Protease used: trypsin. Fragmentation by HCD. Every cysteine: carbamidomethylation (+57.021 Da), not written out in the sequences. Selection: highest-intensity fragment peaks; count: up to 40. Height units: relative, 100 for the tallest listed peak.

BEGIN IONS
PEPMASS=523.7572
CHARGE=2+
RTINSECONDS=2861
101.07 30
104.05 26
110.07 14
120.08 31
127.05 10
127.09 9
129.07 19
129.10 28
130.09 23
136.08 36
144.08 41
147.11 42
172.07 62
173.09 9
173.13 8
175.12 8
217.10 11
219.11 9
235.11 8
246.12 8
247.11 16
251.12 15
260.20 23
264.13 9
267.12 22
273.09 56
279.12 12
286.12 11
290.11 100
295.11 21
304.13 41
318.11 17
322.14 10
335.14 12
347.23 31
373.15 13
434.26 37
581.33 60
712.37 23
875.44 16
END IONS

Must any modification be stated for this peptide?
Yes, it has carbamylation on the N-terminus.

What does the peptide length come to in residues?
Its length is 8 residues.

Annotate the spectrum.
y1 +K (147.11); y2 +L (260.20); y3 +S (347.23); y4 +S (434.26); y5 +F (581.33); y6 +M (712.37); y7 +Y (875.44); b1 +[+43.0058]-Q (172.07); b2 +Y (335.14); y1-H2O (129.10); y1-NH3 (130.09); b2-NH3 (318.11); a1 (144.08); internal-FS-H2O (217.10); internal-FS (235.11); internal-MF-CO (251.12); internal-YM-CO (267.12); internal-MF (279.12); internal-YM (295.11); internal-FSS-H2O (304.13); internal-FSS (322.14); Imm-Q (101.07); Imm-M (104.05); Imm-F (120.08); Imm-Y (136.08)

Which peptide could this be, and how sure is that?
[+43.0058]-QYMFSSLK
Confidence in the match: very high
Other contenders: nothing close